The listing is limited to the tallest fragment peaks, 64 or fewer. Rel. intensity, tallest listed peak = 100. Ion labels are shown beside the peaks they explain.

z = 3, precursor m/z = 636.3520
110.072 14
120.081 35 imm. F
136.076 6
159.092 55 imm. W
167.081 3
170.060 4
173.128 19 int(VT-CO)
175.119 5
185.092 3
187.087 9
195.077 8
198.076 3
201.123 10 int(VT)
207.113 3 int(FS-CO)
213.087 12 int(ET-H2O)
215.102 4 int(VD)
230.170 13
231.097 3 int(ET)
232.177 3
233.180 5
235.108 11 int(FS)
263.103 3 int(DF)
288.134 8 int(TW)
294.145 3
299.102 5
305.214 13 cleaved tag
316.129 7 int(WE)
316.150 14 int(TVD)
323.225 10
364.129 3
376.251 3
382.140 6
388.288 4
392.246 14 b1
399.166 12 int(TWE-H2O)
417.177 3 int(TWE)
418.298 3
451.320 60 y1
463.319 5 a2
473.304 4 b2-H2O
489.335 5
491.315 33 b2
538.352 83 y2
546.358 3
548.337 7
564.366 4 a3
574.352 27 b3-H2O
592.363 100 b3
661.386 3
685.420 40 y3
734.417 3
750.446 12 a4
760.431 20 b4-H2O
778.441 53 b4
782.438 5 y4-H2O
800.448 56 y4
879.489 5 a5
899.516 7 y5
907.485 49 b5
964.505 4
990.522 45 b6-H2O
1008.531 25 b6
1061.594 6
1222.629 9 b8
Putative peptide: (tmtpro)-SVTWETVDFSK(tmtpro)
Reliability: 0.99
Modifications: a TMTpro tag on the N-terminus and a TMTpro tag on K11
Monoisotopic mass: 1906.0333 Da
Explained intensity: 86%
Bond coverage: 10 of 10
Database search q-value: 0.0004
Source protein: sulfite oxidase (SUOX, A0A9F2KVL2)
Location: 412-422
Species: Python bivittatus
Neutral mass: 1906.034 Da
Order not fixed by the main ion series: none

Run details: Origin (species): Python bivittatus. Sample conditions: material: heart ventricle tissue; mixed: pooled feeding timepoints (TMT multiplex). Protein cleavage by trypsin. Which instrument? Q Exactive HF-X. Processing: isotope clusters collapsed and converted to charge 1; other peaks left as measured.